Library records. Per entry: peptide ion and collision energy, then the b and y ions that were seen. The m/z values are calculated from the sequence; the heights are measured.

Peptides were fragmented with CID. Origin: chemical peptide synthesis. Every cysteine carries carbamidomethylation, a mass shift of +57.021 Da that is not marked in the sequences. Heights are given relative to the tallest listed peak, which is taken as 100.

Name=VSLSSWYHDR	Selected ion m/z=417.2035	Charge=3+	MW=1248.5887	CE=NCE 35
Ion m/z,Intensity,assignment
175.1190,11,y1
187.1077,25,b2
214.1060,1,y3²⁺
290.1459,2,y2
295.6377,2,y4²⁺
300.1918,1,b3
387.2238,3,b4
427.2048,2,y3
432.1934,10,y6²⁺
474.2558,1,b5
475.7094,31,y7²⁺
532.2514,100,y8²⁺
538.2458,2,b9²⁺
575.7675,47,y9²⁺
590.2681,2,y4
660.3351,1,b6
776.3475,1,y5
863.3795,1,y6
950.4115,1,y7
1063.4956,1,y8

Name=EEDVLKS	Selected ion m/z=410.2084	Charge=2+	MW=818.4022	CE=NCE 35
Ion m/z,Intensity,assignment
234.1448,42,y2
259.0925,2,b2
281.1658,1,y5²⁺
347.2289,100,y3
357.6871,9,b6²⁺
374.1194,2,b3
446.2973,7,y4
473.1878,1,b4
561.3243,13,y5
586.2719,4,b5
690.3668,1,y6
714.3668,4,b6

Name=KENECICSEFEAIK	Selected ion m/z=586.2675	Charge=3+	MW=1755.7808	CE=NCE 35
Ion m/z,Intensity,assignment
251.1188,1,b4²⁺
258.1448,1,b2
260.1969,6,y2
304.1761,2,y5²⁺
331.1341,14,b5²⁺
331.2340,14,y3
368.6974,3,y6²⁺
372.1878,3,b3
387.6762,29,b6²⁺
412.2134,13,y7²⁺
460.2766,21,y4
467.6915,38,b7²⁺
492.2288,53,y8²⁺
501.2303,9,b4
511.2075,14,b8²⁺
548.7708,14,y9²⁺
575.7288,34,b9²⁺
607.3450,49,y5
628.7861,5,y10²⁺
649.2630,12,b10²⁺
661.2610,43,b5
693.3074,4,y11²⁺
713.7843,6,b11²⁺
736.3876,21,y6
749.3029,35,b12²⁺
750.3289,12,y12²⁺
774.3451,45,b6
805.8449,100,b13²⁺
814.8502,2,y13²⁺
823.4196,88,y7
934.3757,12,b7
983.4503,42,y8
1021.4077,2,b8
1096.5343,1,y9
1150.4503,1,b9
1497.5985,1,b12